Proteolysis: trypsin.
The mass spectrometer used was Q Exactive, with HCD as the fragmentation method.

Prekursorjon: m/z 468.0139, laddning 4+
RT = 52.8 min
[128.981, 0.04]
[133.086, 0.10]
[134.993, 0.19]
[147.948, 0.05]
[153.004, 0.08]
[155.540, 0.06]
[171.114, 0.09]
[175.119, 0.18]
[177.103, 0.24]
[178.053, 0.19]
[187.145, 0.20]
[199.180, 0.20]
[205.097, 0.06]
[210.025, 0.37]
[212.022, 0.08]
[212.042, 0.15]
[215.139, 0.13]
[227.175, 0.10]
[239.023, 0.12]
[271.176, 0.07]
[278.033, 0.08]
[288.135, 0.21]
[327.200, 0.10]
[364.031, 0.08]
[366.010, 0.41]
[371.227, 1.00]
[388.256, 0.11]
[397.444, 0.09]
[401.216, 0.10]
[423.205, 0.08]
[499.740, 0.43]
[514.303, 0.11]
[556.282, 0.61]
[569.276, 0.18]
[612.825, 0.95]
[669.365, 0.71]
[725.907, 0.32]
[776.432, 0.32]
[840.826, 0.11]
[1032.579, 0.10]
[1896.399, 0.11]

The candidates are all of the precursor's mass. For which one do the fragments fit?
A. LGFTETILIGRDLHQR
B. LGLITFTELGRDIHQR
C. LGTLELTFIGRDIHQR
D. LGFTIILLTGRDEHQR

LGFTIILLTGRDEHQR, choice D.

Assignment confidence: 99%
Peaks accounted for:
mz,ion
612.825,y10++
669.365,y11++
556.282,y9++
499.740,y8++
776.432,y13++
725.907,y12++
177.103,internal GF-CO
187.145,internal TI-CO
199.180,internal II-CO
175.119,y1
569.276,y4
215.139,internal TI
514.303,b5-H2O
227.175,internal II
401.216,b4-H2O
171.114,b2
423.205,y3-NH3
205.097,internal GF